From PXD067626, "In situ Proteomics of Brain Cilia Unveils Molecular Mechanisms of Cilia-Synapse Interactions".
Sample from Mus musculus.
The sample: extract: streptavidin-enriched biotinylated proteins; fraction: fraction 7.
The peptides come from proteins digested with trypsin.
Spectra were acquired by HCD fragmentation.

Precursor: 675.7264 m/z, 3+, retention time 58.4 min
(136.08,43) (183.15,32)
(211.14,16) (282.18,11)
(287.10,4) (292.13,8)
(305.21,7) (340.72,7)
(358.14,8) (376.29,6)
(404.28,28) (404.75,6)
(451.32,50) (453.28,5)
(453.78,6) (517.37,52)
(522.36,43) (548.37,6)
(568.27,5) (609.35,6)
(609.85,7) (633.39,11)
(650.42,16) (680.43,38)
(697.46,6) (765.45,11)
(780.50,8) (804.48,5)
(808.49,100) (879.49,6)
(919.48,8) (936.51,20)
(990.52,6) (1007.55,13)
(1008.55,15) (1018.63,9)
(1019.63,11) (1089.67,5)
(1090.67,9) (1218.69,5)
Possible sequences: {"(tmtpro)-VLYQPLAGNDQAK(tmtpro)": "secure"}
Modifications: a TMTpro tag on the N-terminus and a TMTpro tag on K13 | Error: +1.1 ppm | Explained intensity: 92% | Cleavages seen: 11 of 12 | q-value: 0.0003 | Organism: Mus musculus | Precursor neutral mass: 2024.157 Da | Cleavage: one end was not made by the enzyme | Order not shown by the fragments: P5-L6
Ion assignments:
m/z 136.08: imm. Y
m/z 183.15: PL-CO internal
m/z 211.14: PL internal
m/z 282.18: PLA internal
m/z 287.10: GND internal
m/z 292.13: YQ internal
m/z 305.21: intact tag
m/z 358.14: NDQ internal
m/z 376.29: a1
m/z 404.28: b1
m/z 451.32: y1
m/z 517.37: b2
m/z 522.36: y2
m/z 568.27: PLAGND internal
m/z 609.35: y9^2+
m/z 609.85: y9^2+ 13C
m/z 633.39: y3-NH3
m/z 650.42: y3
m/z 680.43: b3
m/z 765.45: y4
m/z 780.50: a4
m/z 808.49: b4
m/z 879.49: y5
m/z 919.48: y6-NH3
m/z 936.51: y6
m/z 990.52: y7-NH3
m/z 1007.55: y7
m/z 1008.55: y7 13C
m/z 1018.63: b6
m/z 1019.63: b6 13C
m/z 1089.67: b7